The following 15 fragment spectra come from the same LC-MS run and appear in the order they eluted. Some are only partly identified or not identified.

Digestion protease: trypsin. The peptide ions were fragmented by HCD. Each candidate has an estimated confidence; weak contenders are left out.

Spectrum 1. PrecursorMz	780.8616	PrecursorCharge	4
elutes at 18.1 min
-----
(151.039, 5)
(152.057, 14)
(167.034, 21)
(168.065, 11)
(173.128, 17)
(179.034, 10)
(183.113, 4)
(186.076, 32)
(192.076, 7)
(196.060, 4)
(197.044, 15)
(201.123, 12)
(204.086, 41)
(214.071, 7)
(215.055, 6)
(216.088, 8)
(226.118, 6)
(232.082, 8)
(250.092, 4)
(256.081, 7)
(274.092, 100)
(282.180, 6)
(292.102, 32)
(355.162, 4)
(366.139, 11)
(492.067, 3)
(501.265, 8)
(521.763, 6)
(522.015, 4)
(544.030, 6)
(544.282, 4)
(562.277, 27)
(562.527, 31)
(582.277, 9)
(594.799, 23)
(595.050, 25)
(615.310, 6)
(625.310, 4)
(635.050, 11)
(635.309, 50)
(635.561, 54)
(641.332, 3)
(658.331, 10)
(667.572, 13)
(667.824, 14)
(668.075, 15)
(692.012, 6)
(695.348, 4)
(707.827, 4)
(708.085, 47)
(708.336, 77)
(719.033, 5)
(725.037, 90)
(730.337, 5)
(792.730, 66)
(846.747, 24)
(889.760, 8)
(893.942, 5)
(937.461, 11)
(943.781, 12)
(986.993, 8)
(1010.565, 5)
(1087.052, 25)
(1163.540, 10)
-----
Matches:
  VTVSGKITHSPQAHDNPQEK + O-linked sugar of composition HexNAc1Hex1NeuAc2 (+947.323 Da) (site open): highly likely
Neutral mass: 3119.417 Da
Peak labels:
m/z 274.092: NeuAc-H2O oxonium
m/z 725.037: Y0(3+)
m/z 792.730: Y1(3+)
m/z 204.086: HexNAc oxonium
m/z 292.102: NeuAc oxonium
m/z 186.076: HexNAc-H2O oxonium
m/z 595.050: Y1(4+)+i
m/z 1087.052: Y0(2+)
m/z 594.799: Y1(4+)
m/z 173.128: a2
m/z 201.123: b2
m/z 168.065: HexNAc-2H2O oxonium
m/z 937.461: y17(2+)
m/z 366.139: HexHexNAc oxonium
m/z 1163.540: y10
m/z 658.331: y18(3+)
m/z 582.277: y10(2+)
m/z 501.265: y4
m/z 986.993: y18(2+)
m/z 615.310: y5
m/z 282.180: b3-H2O
m/z 692.012: y19(3+)
m/z 226.118: int PQ
m/z 544.030: Y0(4+)
m/z 1010.565: b10
m/z 730.337: y6
m/z 893.942: y16(2+)
m/z 183.113: b2-H2O
m/z 355.162: int PQE
m/z 625.310: y17(3+)
m/z 544.282: Y0(4+)+i

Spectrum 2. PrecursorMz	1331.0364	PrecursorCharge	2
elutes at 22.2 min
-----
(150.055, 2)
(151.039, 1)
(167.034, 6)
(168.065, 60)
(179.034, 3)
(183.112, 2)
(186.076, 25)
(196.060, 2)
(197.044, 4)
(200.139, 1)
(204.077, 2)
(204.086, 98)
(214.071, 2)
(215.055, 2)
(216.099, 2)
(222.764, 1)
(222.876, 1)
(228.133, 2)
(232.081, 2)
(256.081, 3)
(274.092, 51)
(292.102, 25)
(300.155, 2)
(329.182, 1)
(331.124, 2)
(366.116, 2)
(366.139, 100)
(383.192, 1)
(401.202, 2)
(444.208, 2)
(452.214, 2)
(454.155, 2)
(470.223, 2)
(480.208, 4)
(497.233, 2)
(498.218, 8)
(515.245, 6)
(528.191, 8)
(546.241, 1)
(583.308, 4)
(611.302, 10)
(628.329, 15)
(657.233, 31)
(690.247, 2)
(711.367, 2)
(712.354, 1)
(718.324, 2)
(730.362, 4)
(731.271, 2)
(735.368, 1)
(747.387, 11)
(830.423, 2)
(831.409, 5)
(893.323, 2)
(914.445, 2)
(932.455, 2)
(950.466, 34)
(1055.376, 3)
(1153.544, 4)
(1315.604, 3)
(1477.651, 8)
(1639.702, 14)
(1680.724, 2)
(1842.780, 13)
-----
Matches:
  LASEN(HexNAc3Hex5NeuAc1)ASMK: highly likely
Calculated mass: 2660.0515 Da; Share of listed intensity explained: 76%; Neutral mass: 2660.058 Da
Peak labels:
m/z 366.139: HexHexNAc oxonium
m/z 204.086: HexNAc oxonium
m/z 168.065: HexNAc-2H2O oxonium
m/z 274.092: NeuAc-H2O oxonium
m/z 950.466: Y0
m/z 657.233: HexHexNAcNeuAc oxonium
m/z 292.102: NeuAc oxonium
m/z 186.076: HexNAc-H2O oxonium
m/z 1842.780: Y5
m/z 498.218: b5-NH3
m/z 528.191: Hex2HexNAc oxonium
m/z 515.245: b5
m/z 1153.544: Y1
m/z 1680.724: Y4
m/z 497.233: b5-H2O
m/z 401.202: b4
m/z 331.124: int SEN
m/z 383.192: b4-H2O

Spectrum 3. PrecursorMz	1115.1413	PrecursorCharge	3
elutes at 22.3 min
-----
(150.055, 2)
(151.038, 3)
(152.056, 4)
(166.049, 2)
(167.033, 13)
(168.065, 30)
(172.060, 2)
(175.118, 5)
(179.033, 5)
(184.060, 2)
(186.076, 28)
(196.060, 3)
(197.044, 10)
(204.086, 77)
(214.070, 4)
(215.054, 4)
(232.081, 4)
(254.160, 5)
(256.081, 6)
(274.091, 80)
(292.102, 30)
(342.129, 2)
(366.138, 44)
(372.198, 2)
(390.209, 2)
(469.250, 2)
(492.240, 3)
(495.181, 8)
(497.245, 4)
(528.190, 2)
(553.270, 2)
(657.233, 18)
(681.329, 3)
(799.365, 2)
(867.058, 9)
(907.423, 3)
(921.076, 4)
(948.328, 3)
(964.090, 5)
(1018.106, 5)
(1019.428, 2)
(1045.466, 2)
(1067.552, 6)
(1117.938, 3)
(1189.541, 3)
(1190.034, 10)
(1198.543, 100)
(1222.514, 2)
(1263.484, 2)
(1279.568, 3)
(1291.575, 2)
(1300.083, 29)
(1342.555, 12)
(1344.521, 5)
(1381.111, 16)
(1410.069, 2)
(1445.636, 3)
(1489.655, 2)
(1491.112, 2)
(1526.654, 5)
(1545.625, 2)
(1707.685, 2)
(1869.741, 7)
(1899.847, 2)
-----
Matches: none found
Neutral mass: 3342.402 Da

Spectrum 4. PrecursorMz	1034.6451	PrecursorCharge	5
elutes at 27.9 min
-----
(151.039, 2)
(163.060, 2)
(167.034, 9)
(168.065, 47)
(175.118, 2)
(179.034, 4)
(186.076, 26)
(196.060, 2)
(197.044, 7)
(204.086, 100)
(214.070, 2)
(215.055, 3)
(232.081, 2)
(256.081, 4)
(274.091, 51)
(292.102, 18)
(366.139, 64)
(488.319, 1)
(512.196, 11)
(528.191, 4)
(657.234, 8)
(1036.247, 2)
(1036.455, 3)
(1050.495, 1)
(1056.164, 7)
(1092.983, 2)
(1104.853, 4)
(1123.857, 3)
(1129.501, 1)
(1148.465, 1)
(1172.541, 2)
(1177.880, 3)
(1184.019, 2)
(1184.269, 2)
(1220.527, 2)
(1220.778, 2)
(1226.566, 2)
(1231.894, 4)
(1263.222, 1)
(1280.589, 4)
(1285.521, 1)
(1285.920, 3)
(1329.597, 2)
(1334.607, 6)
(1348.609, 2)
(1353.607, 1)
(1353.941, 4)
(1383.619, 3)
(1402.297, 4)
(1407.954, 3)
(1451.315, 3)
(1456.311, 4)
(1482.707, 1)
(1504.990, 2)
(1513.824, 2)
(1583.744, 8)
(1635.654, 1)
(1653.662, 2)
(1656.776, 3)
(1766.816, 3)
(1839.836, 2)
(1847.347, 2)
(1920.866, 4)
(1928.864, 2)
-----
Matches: no peptide assigned
Neutral mass: 5168.189 Da

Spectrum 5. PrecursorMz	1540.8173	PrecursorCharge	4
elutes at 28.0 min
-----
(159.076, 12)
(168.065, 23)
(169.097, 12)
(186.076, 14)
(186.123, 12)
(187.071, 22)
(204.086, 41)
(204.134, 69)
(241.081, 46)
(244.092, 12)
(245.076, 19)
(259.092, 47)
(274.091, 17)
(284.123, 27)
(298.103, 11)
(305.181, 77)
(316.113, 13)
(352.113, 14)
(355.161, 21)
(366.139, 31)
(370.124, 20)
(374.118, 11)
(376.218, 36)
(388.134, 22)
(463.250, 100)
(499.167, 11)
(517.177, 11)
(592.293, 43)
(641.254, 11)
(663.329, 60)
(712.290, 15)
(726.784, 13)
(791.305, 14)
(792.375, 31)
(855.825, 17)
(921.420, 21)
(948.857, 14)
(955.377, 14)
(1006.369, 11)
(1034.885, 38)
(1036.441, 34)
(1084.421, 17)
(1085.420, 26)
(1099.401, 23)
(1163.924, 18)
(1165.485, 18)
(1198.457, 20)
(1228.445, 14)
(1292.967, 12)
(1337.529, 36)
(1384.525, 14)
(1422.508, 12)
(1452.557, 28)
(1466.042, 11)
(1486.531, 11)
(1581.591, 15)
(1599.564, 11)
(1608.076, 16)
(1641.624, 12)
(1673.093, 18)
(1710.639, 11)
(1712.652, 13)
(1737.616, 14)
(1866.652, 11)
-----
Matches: none found
Neutral mass: 6159.240 Da

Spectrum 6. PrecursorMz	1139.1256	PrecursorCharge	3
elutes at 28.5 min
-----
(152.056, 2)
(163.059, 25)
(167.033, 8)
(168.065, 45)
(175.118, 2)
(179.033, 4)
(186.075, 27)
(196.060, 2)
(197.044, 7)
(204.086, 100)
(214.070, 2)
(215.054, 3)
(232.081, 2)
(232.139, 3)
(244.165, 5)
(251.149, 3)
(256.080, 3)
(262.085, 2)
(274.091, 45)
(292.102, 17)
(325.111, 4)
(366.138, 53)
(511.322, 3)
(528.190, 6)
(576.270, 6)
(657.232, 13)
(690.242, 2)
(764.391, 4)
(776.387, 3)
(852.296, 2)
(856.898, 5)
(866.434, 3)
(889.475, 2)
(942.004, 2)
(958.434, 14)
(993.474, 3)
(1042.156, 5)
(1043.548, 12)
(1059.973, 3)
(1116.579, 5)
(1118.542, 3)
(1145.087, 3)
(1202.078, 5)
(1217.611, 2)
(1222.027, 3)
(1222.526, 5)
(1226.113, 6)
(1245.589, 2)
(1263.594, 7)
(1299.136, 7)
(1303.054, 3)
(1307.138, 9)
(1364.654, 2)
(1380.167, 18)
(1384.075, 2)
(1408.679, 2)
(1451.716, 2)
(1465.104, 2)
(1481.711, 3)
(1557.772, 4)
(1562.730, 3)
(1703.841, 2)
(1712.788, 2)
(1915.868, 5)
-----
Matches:
  NM(ox)SFVNDLTVTQDGR, glycosylated (about 1703 Da of glycan, composition uncertain): highly likely
Neutral mass: 3414.355 Da
Peak labels:
m/z 204.086: HexNAc oxonium
m/z 366.138: HexHexNAc oxonium
m/z 168.065: HexNAc-2H2O oxonium
m/z 186.075: HexNAc-H2O oxonium
m/z 958.434: Y1(2+)
m/z 528.190: Hex2HexNAc oxonium
m/z 576.270: y5
m/z 856.898: Y0(2+)
m/z 1222.526: Y4(2+)+i
m/z 1915.868: Y1
m/z 1118.542: y10
m/z 1059.973: Y2(2+)
m/z 232.139: y2
m/z 776.387: y7
m/z 1303.054: Y5(2+)
m/z 1222.027: Y4(2+)
m/z 1217.611: y11
m/z 1712.788: Y0
m/z 262.085: b2
m/z 175.118: y1
m/z 889.475: y8
m/z 1451.716: y13

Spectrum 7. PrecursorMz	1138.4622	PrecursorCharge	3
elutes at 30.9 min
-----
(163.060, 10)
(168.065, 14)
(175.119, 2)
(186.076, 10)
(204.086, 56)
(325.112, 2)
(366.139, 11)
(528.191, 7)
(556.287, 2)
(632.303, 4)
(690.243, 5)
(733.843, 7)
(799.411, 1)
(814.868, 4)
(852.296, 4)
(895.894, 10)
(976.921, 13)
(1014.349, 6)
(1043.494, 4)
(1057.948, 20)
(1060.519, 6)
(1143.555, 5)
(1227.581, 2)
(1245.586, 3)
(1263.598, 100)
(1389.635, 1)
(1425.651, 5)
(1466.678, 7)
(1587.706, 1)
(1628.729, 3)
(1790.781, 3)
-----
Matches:
  FN(HexNAc6Hex7)GSVSFFR: highly likely
Calculated mass: 3412.3598 Da; Share of listed intensity explained: 79%; Neutral mass: 3412.365 Da
Peak labels:
m/z 1263.598: Y1
m/z 204.086: HexNAc oxonium
m/z 168.065: HexNAc-2H2O oxonium
m/z 976.921: Y5(2+)
m/z 366.139: HexHexNAc oxonium
m/z 186.076: HexNAc-H2O oxonium
m/z 895.894: Y4(2+)
m/z 1466.678: Y2
m/z 733.843: Y2(2+)
m/z 528.191: Hex2HexNAc oxonium
m/z 1060.519: Y0
m/z 814.868: Y3(2+)
m/z 632.303: Y1(2+)
m/z 1790.781: Y4
m/z 1628.729: Y3
m/z 175.119: y1
m/z 556.287: y4
m/z 799.411: y7

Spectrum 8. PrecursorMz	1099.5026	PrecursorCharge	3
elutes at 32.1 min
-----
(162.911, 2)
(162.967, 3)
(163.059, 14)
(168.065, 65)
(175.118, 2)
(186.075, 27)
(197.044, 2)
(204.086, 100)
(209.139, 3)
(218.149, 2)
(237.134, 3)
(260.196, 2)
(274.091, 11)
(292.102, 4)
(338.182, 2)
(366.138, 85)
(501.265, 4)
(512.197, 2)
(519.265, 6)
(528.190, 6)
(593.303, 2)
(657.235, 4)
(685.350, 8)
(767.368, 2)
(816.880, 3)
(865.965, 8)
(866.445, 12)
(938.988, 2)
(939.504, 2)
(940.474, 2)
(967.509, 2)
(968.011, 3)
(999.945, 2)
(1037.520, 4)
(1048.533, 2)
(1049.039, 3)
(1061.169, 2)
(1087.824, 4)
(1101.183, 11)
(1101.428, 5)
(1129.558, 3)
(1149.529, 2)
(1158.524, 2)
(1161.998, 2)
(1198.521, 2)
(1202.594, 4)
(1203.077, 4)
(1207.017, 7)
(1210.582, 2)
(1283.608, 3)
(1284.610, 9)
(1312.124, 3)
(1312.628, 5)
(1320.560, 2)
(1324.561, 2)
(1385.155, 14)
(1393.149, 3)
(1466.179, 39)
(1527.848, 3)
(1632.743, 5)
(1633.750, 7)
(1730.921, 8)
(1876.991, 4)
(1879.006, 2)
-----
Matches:
  HVNEINATIYLLK plus an N-glycan near 1769 Da; its composition is open: highly likely
Neutral mass: 3295.486 Da
Peak labels:
m/z 204.086: HexNAc oxonium
m/z 366.138: HexHexNAc oxonium
m/z 168.065: HexNAc-2H2O oxonium
m/z 186.075: HexNAc-H2O oxonium
m/z 865.965: Y1(2+)
m/z 1730.921: Y1
m/z 528.190: Hex2HexNAc oxonium
m/z 1876.991: Y1+Fuc
m/z 1527.848: Y0
m/z 1129.558: Y4(2+)
m/z 209.139: a2
m/z 1049.039: Y3(2+)+i
m/z 968.011: Y2(2+)+i
m/z 237.134: b2
m/z 938.988: Y1+Fuc(2+)
m/z 1210.582: Y5(2+)
m/z 512.197: HexHexNAcFuc oxonium
m/z 1048.533: Y3(2+)
m/z 967.509: Y2(2+)
m/z 593.303: b5
m/z 260.196: y2

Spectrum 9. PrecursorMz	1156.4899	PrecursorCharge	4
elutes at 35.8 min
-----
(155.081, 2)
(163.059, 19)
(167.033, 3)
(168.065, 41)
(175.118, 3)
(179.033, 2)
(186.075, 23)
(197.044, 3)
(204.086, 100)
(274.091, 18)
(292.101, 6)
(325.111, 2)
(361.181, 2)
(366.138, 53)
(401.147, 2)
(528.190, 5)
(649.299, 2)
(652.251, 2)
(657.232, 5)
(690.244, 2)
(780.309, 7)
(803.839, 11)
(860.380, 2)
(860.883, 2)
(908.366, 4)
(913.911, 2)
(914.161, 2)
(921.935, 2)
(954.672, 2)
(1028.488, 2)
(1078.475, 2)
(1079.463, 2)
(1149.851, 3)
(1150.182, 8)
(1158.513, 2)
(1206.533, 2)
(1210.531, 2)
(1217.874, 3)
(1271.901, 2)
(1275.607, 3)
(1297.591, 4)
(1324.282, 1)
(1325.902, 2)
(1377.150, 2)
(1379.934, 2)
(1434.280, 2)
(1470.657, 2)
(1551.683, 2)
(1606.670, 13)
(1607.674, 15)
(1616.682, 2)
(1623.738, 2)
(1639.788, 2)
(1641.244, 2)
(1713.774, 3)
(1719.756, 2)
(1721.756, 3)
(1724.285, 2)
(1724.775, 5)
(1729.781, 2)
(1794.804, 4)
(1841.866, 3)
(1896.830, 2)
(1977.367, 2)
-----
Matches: unassigned
Neutral mass: 4621.930 Da

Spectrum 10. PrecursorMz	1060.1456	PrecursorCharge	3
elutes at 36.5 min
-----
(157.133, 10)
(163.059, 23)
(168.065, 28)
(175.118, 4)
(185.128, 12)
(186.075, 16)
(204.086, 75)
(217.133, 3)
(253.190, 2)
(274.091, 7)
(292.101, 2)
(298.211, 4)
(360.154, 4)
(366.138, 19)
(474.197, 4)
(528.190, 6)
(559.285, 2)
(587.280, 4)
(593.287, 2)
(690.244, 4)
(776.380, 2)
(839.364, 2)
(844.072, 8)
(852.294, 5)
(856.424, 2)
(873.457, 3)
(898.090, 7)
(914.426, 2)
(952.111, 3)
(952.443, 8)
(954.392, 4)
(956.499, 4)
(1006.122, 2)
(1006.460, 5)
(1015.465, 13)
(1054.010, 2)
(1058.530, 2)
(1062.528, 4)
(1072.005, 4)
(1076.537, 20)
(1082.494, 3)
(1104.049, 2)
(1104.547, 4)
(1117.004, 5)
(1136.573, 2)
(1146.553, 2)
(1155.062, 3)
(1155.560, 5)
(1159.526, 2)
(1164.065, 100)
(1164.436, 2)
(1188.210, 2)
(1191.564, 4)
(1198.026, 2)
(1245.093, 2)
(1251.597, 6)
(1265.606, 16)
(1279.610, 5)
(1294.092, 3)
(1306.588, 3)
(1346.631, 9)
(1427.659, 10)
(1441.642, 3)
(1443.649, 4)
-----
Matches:
  ALLPFDNLHDDPC(cam)LLTNR carrying about 1054 Da of N-glycan of unsettled composition: highly likely
Neutral mass: 3177.415 Da
Peak labels:
m/z 1164.065: Y1(2+)
m/z 204.086: HexNAc oxonium
m/z 168.065: HexNAc-2H2O oxonium
m/z 366.138: HexHexNAc oxonium
m/z 1265.606: Y2(2+)
m/z 186.075: HexNAc-H2O oxonium
m/z 185.128: b2
m/z 157.133: a2
m/z 1427.659: Y4(2+)
m/z 1346.631: Y3(2+)
m/z 844.072: Y2(3+)
m/z 952.443: Y4(3+)+i
m/z 898.090: Y3(3+)
m/z 528.190: Hex2HexNAc oxonium
m/z 1251.597: b11
m/z 1006.460: Y5(3+)+i
m/z 298.211: b3
m/z 1062.528: Y0(2+)
m/z 175.118: y1
m/z 360.154: int PFD
m/z 474.197: int PFDN
m/z 587.280: int PFDNL
m/z 873.457: y7
m/z 952.111: Y4(3+)
m/z 1006.122: Y5(3+)
m/z 856.424: y7-NH3
m/z 776.380: Y1(3+)
m/z 1136.573: b10

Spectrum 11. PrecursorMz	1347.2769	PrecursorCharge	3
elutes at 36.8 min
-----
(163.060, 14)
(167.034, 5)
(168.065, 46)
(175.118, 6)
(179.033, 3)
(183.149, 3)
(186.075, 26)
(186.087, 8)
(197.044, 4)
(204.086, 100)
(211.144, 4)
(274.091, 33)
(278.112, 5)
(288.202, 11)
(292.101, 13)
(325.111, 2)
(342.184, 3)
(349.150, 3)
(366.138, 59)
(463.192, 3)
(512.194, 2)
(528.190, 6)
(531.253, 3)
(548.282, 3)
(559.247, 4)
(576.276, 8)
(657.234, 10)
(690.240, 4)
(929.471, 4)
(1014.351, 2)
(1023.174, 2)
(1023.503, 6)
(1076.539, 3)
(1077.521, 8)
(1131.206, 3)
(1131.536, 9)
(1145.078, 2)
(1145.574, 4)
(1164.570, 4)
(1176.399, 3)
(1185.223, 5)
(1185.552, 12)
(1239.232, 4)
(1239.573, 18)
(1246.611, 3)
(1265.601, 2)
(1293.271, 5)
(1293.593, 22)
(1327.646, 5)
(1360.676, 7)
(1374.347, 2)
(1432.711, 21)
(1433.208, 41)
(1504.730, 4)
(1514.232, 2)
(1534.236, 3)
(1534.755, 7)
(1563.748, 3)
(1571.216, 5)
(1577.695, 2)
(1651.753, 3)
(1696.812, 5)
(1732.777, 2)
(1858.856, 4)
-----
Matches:
  ANYNLPIMVTDSGKPPMTNITDLR, glycosylated (about 1378 Da of glycan, composition uncertain): highly likely
Neutral mass: 4038.809 Da
Peak labels:
m/z 204.086: HexNAc oxonium
m/z 366.138: HexHexNAc oxonium
m/z 168.065: HexNAc-2H2O oxonium
m/z 1433.208: Y1(2+)+i
m/z 186.075: HexNAc-H2O oxonium
m/z 1432.711: Y1(2+)
m/z 1185.552: Y5(3+)+i
m/z 288.202: y2
m/z 1131.536: Y4(3+)+i
m/z 576.276: b5
m/z 186.087: b2
m/z 528.190: Hex2HexNAc oxonium
m/z 1023.503: Y2(3+)+i
m/z 175.118: y1
m/z 278.112: int NY
m/z 1185.223: Y5(3+)
m/z 1504.730: b14
m/z 211.144: int LP
m/z 559.247: b5-NH3
m/z 349.150: b3
m/z 1534.236: Y2(2+)
m/z 342.184: int PIM
m/z 183.149: int LP-CO
m/z 463.192: b4
m/z 548.282: a5
m/z 1131.206: Y4(3+)
m/z 1023.174: Y2(3+)

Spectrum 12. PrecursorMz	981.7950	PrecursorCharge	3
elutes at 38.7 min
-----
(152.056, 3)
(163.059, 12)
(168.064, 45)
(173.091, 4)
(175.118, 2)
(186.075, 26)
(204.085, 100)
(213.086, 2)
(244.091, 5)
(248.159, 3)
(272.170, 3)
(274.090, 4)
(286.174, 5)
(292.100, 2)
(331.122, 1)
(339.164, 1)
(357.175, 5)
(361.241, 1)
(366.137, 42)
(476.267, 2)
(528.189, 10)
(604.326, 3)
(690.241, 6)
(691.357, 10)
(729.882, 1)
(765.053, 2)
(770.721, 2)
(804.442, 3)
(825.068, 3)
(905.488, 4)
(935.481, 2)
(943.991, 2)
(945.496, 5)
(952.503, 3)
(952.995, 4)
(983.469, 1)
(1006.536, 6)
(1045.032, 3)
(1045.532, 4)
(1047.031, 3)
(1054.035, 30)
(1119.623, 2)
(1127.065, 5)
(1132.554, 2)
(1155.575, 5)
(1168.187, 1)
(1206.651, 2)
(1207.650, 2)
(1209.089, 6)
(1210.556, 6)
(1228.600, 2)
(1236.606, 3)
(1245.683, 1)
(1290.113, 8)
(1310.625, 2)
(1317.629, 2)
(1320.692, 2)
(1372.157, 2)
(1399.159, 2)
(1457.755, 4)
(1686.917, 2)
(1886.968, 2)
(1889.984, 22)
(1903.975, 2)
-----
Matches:
  QDILNNSLTTLSQDITK carrying about 1038 Da of N-glycan of unsettled composition, taking the precursor as the M+1 isotope peak: highly likely
Neutral mass: 2942.363 Da
Peak labels:
m/z 204.085: HexNAc oxonium
m/z 168.064: HexNAc-2H2O oxonium
m/z 366.137: HexHexNAc oxonium
m/z 1054.035: Y1(2+)
m/z 186.075: HexNAc-H2O oxonium
m/z 528.189: Hex2HexNAc oxonium
m/z 691.357: y6
m/z 1006.536: y9
m/z 1155.575: Y2(2+)
m/z 244.091: b2
m/z 357.175: b3
m/z 1127.065: Y1+Fuc(2+)
m/z 905.488: y8
m/z 604.326: y5
m/z 248.159: y2
m/z 804.442: y7
m/z 952.503: Y0(2+)
m/z 1236.606: Y3(2+)
m/z 476.267: y4
m/z 1320.692: y12
m/z 1228.600: Y2+Fuc(2+)
m/z 1317.629: Y4(2+)
m/z 1207.650: y11+i
m/z 770.721: Y2(3+)
m/z 1119.623: y10
m/z 1903.975: Y0
m/z 1206.651: y11
m/z 361.241: y3
m/z 339.164: b3-H2O
m/z 331.122: int SQD

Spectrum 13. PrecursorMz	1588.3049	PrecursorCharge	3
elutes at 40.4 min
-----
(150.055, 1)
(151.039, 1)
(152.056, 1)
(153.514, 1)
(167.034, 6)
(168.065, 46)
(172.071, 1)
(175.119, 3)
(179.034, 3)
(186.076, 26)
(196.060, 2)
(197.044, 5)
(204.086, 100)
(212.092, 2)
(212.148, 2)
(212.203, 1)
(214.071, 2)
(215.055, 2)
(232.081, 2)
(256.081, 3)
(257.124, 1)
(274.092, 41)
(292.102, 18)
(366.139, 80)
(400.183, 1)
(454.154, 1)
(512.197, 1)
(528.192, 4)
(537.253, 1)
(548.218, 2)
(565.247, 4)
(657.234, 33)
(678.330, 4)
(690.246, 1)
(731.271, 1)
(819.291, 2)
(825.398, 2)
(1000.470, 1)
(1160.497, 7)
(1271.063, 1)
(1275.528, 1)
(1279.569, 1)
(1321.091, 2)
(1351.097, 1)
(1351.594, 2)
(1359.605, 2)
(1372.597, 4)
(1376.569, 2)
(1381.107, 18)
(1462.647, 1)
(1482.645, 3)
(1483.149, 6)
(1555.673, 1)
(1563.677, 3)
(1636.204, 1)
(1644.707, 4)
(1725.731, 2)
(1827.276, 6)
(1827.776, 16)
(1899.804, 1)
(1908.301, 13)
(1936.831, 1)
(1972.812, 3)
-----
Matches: unassigned
Neutral mass: 4761.893 Da

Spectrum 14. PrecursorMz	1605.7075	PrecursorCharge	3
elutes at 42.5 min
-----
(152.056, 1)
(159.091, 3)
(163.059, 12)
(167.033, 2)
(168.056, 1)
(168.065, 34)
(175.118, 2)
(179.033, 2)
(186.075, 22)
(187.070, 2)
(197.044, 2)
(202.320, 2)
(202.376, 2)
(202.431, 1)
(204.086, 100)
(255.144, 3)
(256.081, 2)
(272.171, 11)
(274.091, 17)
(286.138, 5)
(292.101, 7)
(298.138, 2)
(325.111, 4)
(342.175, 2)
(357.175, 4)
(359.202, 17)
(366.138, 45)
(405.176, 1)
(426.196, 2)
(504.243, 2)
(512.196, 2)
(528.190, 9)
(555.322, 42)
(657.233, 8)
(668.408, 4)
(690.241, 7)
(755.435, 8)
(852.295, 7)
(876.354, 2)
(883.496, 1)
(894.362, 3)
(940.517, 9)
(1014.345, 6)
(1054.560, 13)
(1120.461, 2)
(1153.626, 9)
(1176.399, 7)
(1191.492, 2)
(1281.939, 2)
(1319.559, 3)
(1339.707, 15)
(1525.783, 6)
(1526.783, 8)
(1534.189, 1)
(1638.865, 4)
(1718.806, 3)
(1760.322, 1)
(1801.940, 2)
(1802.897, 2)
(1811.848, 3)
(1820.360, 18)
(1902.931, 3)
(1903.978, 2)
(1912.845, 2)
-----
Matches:
  DAVAFTC(cam)EPEAQNTTYLWWVNGQSLPVSPR with an N-glycan of about 1378 Da, composition not settled: highly likely
Neutral mass: 4814.101 Da
Peak labels:
m/z 204.086: HexNAc oxonium
m/z 366.138: HexHexNAc oxonium
m/z 555.322: y5
m/z 168.065: HexNAc-2H2O oxonium
m/z 186.075: HexNAc-H2O oxonium
m/z 1820.360: Y1(2+)
m/z 359.202: y3
m/z 1339.707: y12
m/z 1054.560: y10
m/z 272.171: y2
m/z 940.517: y9
m/z 528.190: Hex2HexNAc oxonium
m/z 1153.626: y11
m/z 1526.783: y13+i
m/z 755.435: y7
m/z 1525.783: y13
m/z 286.138: b3
m/z 1638.865: y14
m/z 668.408: y6
m/z 357.175: b4
m/z 894.362: b8
m/z 1718.806: Y0(2+)
m/z 159.091: immonium W
m/z 255.144: y2-NH3
m/z 1319.559: b12
m/z 426.196: int PEAQ
m/z 1801.940: y15
m/z 175.118: y1
m/z 1191.492: b11
m/z 876.354: b8-H2O
m/z 504.243: b5
m/z 1120.461: b10
m/z 187.070: b2
m/z 298.138: int PEA
m/z 342.175: y3-NH3
m/z 883.496: y8

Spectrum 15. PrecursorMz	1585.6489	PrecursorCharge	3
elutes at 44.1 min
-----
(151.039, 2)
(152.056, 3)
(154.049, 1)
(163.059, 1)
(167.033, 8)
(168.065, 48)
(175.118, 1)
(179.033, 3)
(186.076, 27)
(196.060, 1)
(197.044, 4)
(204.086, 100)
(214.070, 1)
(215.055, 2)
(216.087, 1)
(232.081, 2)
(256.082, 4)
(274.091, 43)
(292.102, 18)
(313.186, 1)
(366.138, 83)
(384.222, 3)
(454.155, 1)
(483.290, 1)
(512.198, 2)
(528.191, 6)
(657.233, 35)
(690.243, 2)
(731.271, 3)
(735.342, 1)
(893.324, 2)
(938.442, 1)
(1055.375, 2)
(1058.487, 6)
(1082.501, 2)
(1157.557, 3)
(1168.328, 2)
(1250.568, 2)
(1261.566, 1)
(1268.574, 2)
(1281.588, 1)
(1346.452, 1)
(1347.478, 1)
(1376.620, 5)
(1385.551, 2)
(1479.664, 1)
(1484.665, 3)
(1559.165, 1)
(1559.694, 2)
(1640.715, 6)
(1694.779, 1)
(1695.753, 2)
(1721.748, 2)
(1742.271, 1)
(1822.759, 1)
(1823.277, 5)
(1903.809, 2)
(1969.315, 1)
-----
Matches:
  ALQAVYSMMSWPDDVPPEGWNR with an N-glycan of about 2206 Da, composition not settled: highly likely
Neutral mass: 4753.925 Da
Peak labels:
m/z 204.086: HexNAc oxonium
m/z 366.138: HexHexNAc oxonium
m/z 168.065: HexNAc-2H2O oxonium
m/z 274.091: NeuAc-H2O oxonium
m/z 657.233: HexHexNAcNeuAc oxonium
m/z 186.076: HexNAc-H2O oxonium
m/z 292.102: NeuAc oxonium
m/z 528.191: Hex2HexNAc oxonium
m/z 1376.620: Y1(2+)
m/z 384.222: b4
m/z 1903.809: y16
m/z 512.198: HexHexNAcFuc oxonium
m/z 1082.501: b10
m/z 1250.568: b11-H2O
m/z 1268.574: b11
m/z 175.118: y1
m/z 1281.588: y11
m/z 313.186: b3
m/z 483.290: b5
m/z 1559.165: Y3(2+)